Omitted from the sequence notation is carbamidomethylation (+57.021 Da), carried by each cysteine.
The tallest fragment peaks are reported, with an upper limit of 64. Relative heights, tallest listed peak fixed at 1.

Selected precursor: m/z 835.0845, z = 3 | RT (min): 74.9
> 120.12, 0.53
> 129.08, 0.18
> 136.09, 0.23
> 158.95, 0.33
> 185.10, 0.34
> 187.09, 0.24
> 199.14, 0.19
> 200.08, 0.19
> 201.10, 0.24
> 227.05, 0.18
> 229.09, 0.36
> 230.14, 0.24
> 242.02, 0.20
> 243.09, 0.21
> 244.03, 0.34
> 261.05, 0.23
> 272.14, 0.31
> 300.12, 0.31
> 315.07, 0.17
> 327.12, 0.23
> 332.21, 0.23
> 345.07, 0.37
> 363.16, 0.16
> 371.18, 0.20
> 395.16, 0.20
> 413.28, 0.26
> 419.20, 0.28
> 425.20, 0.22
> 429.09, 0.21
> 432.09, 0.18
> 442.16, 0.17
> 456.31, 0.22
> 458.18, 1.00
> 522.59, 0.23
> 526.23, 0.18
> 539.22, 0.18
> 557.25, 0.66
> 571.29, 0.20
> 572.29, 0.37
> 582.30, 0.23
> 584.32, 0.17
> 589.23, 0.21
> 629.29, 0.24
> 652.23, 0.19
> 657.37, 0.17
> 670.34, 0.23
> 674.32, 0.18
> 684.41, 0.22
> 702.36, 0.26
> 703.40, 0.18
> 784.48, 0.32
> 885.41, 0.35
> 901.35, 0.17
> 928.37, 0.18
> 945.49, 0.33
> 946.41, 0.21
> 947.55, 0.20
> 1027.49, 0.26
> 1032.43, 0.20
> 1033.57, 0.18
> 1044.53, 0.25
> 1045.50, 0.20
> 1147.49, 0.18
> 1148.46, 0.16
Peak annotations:
- y2 +NK, 261.05
- y3 +A, 332.21
- y4 +S, 419.20
- y5 +Y, 582.30
- y7 +TT, 784.48
- y8 +T, 885.41
- y9 +F, 1032.43
- y10 +D, 1147.49
- y16(2+), 901.35
- b3 +QEL, 371.18
- b4 +A, 442.16
- b5 +F, 589.23
- b6 +I, 702.36
- b8 +EN, 945.49
- b9 +V, 1044.53
- y1-18, 129.08
- y2-18, 243.09
- y11-18(2+), 629.29
- b4-17, 425.20
- b5-18, 571.29
- b5-17, 572.29
- b6-18, 684.41
- b8-17, 928.37
- b9-17, 1027.49
- immonium F, 120.12
- immonium Y, 136.09
- b8 isotope, 946.41
- b9 isotope, 1045.50
- y10 isotope, 1148.46
Peptide call: QELAFIENVIAQDFTTTYSANK, 0.99
Calculated monoisotopic mass: 2502.2278 Da | Bonds covered: 14 of 21 | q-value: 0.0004 | Observed mass: 2502.232 Da

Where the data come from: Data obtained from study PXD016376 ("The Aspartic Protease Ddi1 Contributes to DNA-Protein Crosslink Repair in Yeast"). The material is from Saccharomyces cerevisiae. The sample: material: chromatin fraction. The digest was prepared with trypsin. MS/MS on Orbitrap Fusion, fragmentation by HCD. Low-resolution MS/MS; allow 0.5 m/z on fragment masses.